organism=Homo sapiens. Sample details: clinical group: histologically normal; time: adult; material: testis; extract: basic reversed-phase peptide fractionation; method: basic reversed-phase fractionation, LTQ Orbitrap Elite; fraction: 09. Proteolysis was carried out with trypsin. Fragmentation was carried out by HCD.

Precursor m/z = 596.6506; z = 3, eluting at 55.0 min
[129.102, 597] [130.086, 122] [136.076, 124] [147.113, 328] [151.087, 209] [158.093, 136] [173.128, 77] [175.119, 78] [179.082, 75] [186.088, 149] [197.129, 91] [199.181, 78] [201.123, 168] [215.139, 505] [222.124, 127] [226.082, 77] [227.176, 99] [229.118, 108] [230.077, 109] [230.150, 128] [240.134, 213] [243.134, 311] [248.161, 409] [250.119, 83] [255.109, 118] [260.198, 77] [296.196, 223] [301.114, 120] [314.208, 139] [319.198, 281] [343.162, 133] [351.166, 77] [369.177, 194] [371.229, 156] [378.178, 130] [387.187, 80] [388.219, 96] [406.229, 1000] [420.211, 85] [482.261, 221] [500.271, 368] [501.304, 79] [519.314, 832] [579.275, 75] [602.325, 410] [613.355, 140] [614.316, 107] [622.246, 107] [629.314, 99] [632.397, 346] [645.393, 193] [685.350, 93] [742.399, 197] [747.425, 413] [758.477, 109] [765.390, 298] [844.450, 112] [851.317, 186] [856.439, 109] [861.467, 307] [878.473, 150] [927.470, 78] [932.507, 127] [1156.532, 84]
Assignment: LEKELENANDLLSATK - 0.99
Calculated monoisotopic mass: 1786.9313 Da
Error: -0.7 ppm
Bonds covered: 14 of 15
Source protein: Nucleoprotein TPR (TPR, P12270)
Location: 349-364
Organism: Homo sapiens
Precursor neutral mass: 1786.930 Da
Residues the ladder does not order: L1-E2
Labelled peaks:
ion	m/z
y1-18	129.102
y1-17	130.086
y1	147.113
internal-NA-28	158.093
internal-LS-28	173.128
internal-NA	186.088
internal-LL-28	199.181
internal-LS	201.123
a2	215.139
internal-LL	227.176
internal-DL	229.118
internal-ND	230.077
y2-18	230.150
b2	243.134
y2	248.161
internal-LLS-18	296.196
internal-AND	301.114
internal-LLS	314.208
y3	319.198
internal-NDL	343.162
internal-EKE-18	369.177
b3	371.229
internal-EKE	387.187
y4-18	388.219
y4	406.229
b7-17(2+)	420.211
b4-18	482.261
b4	500.271
y5-18	501.304
y5	519.314
b5	613.355
y6	632.397
b6	742.399
y7	747.425
b7	856.439
y8	861.467
b8	927.470
y9	932.507